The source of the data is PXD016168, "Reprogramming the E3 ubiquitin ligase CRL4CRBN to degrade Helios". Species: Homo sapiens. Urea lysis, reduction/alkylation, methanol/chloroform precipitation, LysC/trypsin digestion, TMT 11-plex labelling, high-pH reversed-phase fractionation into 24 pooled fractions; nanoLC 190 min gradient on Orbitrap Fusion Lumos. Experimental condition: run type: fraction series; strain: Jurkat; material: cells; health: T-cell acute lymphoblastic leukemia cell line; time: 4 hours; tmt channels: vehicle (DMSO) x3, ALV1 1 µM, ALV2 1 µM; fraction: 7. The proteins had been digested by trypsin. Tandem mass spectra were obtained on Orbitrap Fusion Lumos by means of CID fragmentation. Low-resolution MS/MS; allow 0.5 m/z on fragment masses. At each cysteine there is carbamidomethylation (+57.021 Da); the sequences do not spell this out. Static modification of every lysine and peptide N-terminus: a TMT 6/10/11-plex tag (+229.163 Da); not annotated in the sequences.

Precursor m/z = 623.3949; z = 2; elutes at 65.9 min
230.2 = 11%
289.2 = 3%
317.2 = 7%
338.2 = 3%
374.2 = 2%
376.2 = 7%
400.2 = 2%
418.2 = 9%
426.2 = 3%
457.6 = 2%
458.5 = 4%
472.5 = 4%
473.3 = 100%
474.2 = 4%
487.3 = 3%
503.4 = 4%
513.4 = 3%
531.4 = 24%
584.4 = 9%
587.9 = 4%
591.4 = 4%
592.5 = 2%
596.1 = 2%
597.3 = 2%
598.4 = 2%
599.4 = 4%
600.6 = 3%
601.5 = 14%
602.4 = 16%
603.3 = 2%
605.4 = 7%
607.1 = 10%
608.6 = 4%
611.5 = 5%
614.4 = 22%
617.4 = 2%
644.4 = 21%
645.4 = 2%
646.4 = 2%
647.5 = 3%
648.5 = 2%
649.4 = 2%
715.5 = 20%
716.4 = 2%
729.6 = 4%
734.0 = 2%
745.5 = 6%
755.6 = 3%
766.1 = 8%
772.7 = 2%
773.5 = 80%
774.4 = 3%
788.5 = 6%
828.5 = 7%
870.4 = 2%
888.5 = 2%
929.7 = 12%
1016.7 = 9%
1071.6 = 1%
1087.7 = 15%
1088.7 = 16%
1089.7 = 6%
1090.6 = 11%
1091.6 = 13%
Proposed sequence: STLLEPK [firm]
Modified residues: only the fixed ones; Molecular formula: C51[13C]8H102N10[15N]2O16; Calculated monoisotopic mass: 1244.7746 Da; Mass error: +0.5 ppm; Share of listed intensity explained: 64%; Bond coverage: 6 of 6; Protein: CASP8-associated protein 2 (CASP8AP2, Q9UKL3); Taxon: Homo sapiens; Observed mass: 1244.775 Da
Peak identities:
230.2 = 11% <none>
289.2 = 3% <a1>
317.2 = 7% <b1>
338.2 = 3% <none>
374.2 = 2% <none>
376.2 = 7% <y1>
400.2 = 2% <b2-H2O>
418.2 = 9% <b2>
426.2 = 3% <none>
457.6 = 2% <none>
458.5 = 4% <none>
472.5 = 4% <none>
473.3 = 100% <y2>
474.2 = 4% <y2 13C>
487.3 = 3% <none>
503.4 = 4% <a3>
513.4 = 3% <b3-H2O>
531.4 = 24% <b3>
584.4 = 9% <y3-H2O>
587.9 = 4% <none>
591.4 = 4% <none>
592.5 = 2% <none>
596.1 = 2% <none>
597.3 = 2% <none>
598.4 = 2% <none>
599.4 = 4% <none>
600.6 = 3% <none>
601.5 = 14% <none>
602.4 = 16% <y3>
603.3 = 2% <y3 13C>
605.4 = 7% <none>
607.1 = 10% <none>
608.6 = 4% <none>
611.5 = 5% <none>
614.4 = 22% <parent-H2O++>
617.4 = 2% <none>
644.4 = 21% <b4>
645.4 = 2% <b4 13C>
646.4 = 2% <none>
647.5 = 3% <none>
648.5 = 2% <none>
649.4 = 2% <none>
715.5 = 20% <y4>
716.4 = 2% <y4 13C>
729.6 = 4% <none>
734.0 = 2% <none>
745.5 = 6% <a5>
755.6 = 3% <none>
766.1 = 8% <none>
772.7 = 2% <none>
773.5 = 80% <b5>
774.4 = 3% <b5 13C>
788.5 = 6% <none>
828.5 = 7% <y5>
870.4 = 2% <b6>
888.5 = 2% <none>
929.7 = 12% <y6>
1016.7 = 9% <none>
1071.6 = 1% <none>
1087.7 = 15% <none>
1088.7 = 16% <none>
1089.7 = 6% <none>
1090.6 = 11% <none>
1091.6 = 13% <none>